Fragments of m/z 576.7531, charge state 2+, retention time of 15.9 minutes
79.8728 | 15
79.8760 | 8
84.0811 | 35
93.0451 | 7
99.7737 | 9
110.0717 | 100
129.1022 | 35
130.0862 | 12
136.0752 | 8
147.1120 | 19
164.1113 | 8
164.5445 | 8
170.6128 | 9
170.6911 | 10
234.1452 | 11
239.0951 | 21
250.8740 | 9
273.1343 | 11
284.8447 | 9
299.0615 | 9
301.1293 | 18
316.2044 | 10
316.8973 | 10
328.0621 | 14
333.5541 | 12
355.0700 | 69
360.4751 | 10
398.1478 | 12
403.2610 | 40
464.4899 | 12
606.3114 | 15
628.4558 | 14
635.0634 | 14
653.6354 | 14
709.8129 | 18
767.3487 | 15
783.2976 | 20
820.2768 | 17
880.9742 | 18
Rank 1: HYDEQM[Oxidation]VSK, 99%
Mods: oxidation on M6; Error: -0.1 ppm; Intensity explained: 40%; Bonds covered: 4 of 8; Measured neutral mass: 1151.492 Da; Order not shown by the fragments: H1-Y2, D3-M6
Fragment matches: 84.0811 -> immonium K-NH3; 110.0717 -> immonium H; 129.1022 -> y1-H2O; 130.0862 -> y1-NH3; 136.0752 -> immonium Y; 147.1120 -> y1; 234.1452 -> y2; 273.1343 -> a2; 301.1293 -> b2; 398.1478 -> b3-H2O; 820.2768 -> b6

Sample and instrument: In terms of species, the sample is from Schistosoma mansoni. Protein cleavage by trypsin.